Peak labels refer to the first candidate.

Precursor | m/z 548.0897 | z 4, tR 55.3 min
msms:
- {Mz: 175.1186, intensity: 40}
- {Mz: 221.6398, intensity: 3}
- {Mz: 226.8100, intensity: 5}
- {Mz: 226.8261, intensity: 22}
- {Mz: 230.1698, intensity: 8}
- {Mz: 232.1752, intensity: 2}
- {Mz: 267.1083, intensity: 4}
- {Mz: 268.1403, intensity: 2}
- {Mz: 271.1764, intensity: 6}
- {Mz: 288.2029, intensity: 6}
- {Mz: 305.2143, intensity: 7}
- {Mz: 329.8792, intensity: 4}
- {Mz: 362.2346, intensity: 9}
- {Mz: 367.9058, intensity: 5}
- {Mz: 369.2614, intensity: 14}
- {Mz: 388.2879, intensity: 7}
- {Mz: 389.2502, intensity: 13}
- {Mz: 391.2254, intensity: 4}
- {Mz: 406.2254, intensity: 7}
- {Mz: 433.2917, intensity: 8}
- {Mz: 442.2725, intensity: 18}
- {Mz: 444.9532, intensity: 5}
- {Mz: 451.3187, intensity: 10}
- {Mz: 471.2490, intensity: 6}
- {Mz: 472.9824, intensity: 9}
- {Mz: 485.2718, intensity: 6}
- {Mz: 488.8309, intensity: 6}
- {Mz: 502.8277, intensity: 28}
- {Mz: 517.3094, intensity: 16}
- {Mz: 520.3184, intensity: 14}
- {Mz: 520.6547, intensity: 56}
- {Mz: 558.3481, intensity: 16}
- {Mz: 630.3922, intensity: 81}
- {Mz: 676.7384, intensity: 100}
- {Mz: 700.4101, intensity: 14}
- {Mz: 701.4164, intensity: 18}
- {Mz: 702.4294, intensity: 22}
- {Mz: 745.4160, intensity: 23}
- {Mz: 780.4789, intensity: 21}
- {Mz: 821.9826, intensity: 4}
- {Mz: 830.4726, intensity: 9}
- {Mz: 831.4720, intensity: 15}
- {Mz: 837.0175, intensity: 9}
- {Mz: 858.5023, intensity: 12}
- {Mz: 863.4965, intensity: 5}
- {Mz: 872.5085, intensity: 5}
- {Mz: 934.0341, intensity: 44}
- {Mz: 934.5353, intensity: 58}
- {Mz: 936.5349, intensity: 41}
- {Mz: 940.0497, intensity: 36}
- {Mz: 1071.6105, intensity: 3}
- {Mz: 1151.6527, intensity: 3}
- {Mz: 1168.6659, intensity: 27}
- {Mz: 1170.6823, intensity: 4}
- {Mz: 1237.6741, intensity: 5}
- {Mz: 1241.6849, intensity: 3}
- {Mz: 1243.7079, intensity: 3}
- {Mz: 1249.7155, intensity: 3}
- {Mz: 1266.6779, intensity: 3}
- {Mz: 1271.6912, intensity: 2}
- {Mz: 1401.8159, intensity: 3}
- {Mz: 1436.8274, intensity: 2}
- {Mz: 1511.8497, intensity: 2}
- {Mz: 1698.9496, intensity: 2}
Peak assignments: 175.1186 is y1 | 288.2029 is y2 | 389.2502 is y3 | 517.3094 is y4 | 630.3922 is y5 | 745.4160 is y6 | 858.5023 is y7 | 1071.6105 is y9 | 1168.6659 is y10 | 369.2614 is b1++ | 433.2917 is b2++ | 780.4789 is b8++ | 520.6547 is b8+++ | 837.0175 is b9++ | 558.3481 is b9+++ | 271.1764 is y2-NH3 | 502.8277 is b3-NH3++ | 305.2143 is intact tag
Best match: (tmtpro)-K(tmtpro)QRPVNLDLQTIR (prob. 99%)
Modified residues: a TMTpro tag on the N-terminus and a TMTpro tag on K1 | Elemental formula: C84[13C]14H171N25[15N]4O26 | Calculated mass: 2188.3301 Da | Precursor mass error: -0.2 ppm | Explained intensity: 40% | Bond coverage: 11 of 12 | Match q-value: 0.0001 | Precursor neutral mass: 2188.330 Da

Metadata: Protease for the digest: trypsin. The spectra were recorded on Orbitrap Fusion Lumos.